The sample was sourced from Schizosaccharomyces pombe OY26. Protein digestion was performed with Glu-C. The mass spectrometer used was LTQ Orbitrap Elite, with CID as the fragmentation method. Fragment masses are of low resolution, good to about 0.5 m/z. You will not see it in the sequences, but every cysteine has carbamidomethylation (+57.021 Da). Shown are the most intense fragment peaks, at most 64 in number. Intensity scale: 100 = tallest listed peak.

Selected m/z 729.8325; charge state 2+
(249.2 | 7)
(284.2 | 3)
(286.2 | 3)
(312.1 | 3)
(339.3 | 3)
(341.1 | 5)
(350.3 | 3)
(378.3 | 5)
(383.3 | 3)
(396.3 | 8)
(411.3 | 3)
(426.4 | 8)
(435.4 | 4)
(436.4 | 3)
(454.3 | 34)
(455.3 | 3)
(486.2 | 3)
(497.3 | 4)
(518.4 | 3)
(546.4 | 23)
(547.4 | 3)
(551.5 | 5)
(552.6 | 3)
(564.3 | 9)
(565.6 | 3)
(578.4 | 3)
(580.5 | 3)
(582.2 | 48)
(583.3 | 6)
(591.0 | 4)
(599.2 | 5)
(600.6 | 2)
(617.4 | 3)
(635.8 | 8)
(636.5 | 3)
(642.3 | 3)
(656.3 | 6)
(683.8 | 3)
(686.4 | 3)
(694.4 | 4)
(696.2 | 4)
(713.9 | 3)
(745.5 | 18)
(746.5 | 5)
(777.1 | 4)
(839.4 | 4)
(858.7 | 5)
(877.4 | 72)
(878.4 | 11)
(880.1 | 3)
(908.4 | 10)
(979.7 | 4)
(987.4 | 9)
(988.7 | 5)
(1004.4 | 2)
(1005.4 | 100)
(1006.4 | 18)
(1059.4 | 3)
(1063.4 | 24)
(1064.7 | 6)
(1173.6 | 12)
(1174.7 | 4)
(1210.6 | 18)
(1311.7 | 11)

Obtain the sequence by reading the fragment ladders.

For precursor m/z 729.8325 and charge 2+: neutral mass 1457.650 Da.

The y series is read from the C-terminus and starts from water plus a proton (19.018):
y2 249.2: +230.2 = a gap that could be D + D, or E + T, or M + V
y3 396.3: +147.1 = F
y4 582.2: +185.9 = W
y5 745.5: +163.3 = Y
y6 908.4: +162.9 = Y
y7 1005.4: +97.0 = P
y9 1173.6: +168.2 = a gap that could be A + P
MH+ - last y ion: 285.1 = a gap that could be E + R, or V + W

b series, read from the N-terminus, beginning at a proton (1.007):
b(n) 286.2: +285.2 = a gap that could be E + R, or V + W
b(n) 383.3: +97.1 = P
b(n) 454.3: +71.0 = A
b(n) 551.5: +97.2 = P
b(n) 877.4: +325.9 = possibly Y + Y
b(n) 1063.4: +186.0 = W
b(n) 1210.6: +147.2 = F
b(n) 1311.7: +101.1 = T
Going from the last b ion to the whole peptide (MH+ minus water): 128.9 = E

Partial sequence: [gap 285.2]PAPYYWFTE.

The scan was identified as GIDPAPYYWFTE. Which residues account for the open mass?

285.2 = GID (calculated 285.132)
The peptide's calculated mass is 1457.650 Da.

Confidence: 99%
Peak labels: 249.2 (y2), 396.3 (y3), 582.2 (y4), 745.5 (y5), 908.4 (y6), 1005.4 (y7), 1173.6 (y9), 286.2 (b3), 383.3 (b4), 454.3 (b5), 551.5 (b6), 877.4 (b8), 1063.4 (b9), 1210.6 (b10), 1311.7 (b11), 378.3 (y3-H2O), 564.3 (y4-H2O), 987.4 (y7-H2O), 696.2 (b7-H2O), 426.4 (a5), 686.4 (a7), 455.3 (b5 M+1), 583.3 (y4 M+1), 746.5 (y5 M+1), 878.4 (b8 M+1), 1006.4 (y7 M+1), 1174.7 (y9 M+1)